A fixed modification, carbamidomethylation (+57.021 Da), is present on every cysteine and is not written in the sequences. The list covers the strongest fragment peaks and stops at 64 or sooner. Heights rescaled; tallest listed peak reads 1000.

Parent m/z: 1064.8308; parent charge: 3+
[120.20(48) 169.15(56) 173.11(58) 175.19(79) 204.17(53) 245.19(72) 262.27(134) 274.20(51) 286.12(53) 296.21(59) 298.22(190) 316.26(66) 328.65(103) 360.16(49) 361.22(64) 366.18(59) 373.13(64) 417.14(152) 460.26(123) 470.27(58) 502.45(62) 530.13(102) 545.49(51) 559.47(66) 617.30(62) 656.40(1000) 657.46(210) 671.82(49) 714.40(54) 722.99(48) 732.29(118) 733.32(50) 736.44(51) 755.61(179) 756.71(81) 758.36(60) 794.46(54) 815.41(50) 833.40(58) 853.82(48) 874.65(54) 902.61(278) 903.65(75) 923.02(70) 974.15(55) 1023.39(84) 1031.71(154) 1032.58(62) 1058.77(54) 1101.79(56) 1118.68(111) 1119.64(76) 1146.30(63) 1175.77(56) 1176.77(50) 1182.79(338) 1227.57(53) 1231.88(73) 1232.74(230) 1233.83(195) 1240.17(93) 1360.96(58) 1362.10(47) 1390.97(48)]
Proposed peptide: DSIGDEDPFTAKLS(ph)FEQGGSEFVPVVVSR
Reliability: probable, 90%
Alternative assignments: DSIGDEDPFT(ph)AKLSFEQGGSEFVPVVVSR - outside chance, 10%
The fragments leave the site open.
Chemical formula: C138H211N34O51P
Calculated mass: 3191.4700 Da
Precursor mass error: +0.2 ppm
Explained intensity: 70%
Bonds covered: 17 of 28
Species: Homo sapiens
Residues the ladder does not order: D1-I3, D5-E6, F9-T10, K12-Q17, S28-R29
Annotated peaks, assuming the first: y6 = 656.40, y21^2+ = 1182.79, y8 = 902.61, y12 = 1232.74, y6 isotope = 657.46, y12 isotope = 1233.83, b3-18 = 298.22, y7 = 755.61, y9 = 1031.71, y2 = 262.27, y4 or a5 = 460.26, b7 = 732.29, y10 = 1118.68, y6^2+ = 328.65, y18^2+ = 1023.39, y7 isotope = 756.71, y10 isotope = 1119.64, y8 isotope = 903.65, y2-17 = 245.19, b3 = 316.26, y5 = 559.47, y3 = 361.22, b4 = 373.13, b6 = 617.30, b5-18 = 470.27, y11 = 1175.77, y18-98^2+ = 974.15, y19^2+ = 1058.77, b7-18 = 714.40, y14-18^2+ = 736.44, y11 isotope = 1176.77, b7 isotope = 733.32, Imm-F = 120.20

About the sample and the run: Sample organism: Homo sapiens. Sample conditions: material: fresh frozen brain tissue; clinical group: glioblastoma multiforme. The mass spectrometer was Orbitrap Fusion Lumos. Expect fragment mass errors of up to 0.5 m/z.